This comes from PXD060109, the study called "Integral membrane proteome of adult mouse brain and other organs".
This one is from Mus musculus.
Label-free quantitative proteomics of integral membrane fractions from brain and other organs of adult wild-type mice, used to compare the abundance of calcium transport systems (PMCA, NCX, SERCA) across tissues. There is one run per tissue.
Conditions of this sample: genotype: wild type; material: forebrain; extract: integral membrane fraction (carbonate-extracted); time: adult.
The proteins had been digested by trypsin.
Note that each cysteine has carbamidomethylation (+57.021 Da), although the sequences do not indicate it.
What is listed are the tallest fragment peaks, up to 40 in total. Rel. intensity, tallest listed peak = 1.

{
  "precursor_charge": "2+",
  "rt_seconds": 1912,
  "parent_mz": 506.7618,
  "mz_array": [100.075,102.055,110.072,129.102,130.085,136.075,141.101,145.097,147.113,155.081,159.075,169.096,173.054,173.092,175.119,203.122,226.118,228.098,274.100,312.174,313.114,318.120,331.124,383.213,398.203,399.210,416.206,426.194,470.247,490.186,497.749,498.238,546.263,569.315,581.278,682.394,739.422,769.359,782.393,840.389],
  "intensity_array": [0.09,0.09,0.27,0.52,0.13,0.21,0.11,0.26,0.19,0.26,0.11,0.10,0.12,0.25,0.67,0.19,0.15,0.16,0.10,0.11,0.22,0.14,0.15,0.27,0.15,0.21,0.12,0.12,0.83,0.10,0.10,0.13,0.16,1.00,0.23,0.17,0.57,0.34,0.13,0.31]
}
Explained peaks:
Imm-H	110.072
int(GT)	159.075
b(2)	173.054
y(1)	175.119
b(3)	274.100
y(2)	312.174
b(4)-18	313.114
b(4)	331.124
y(3)	399.210
b(5)-18	426.194
y(4)	470.247
precursor-18(2+)	497.749
y(5)	569.315
y(6)	682.394
y(7)	739.422
Putative peptide: DGTGLVASHR
Estimated probability: 99%
Elemental formula: C41H69N15O15
Calculated monoisotopic mass: 1011.5098 Da
Intensity explained: 50%
Bonds covered: 8 of 9
Protein match: Fibroblast growth factor receptor 3 (Fgfr3, Q61851)
Position in protein: 75-84
Protein's organism: Mus musculus
Residues whose order the peaks leave open: D1-G2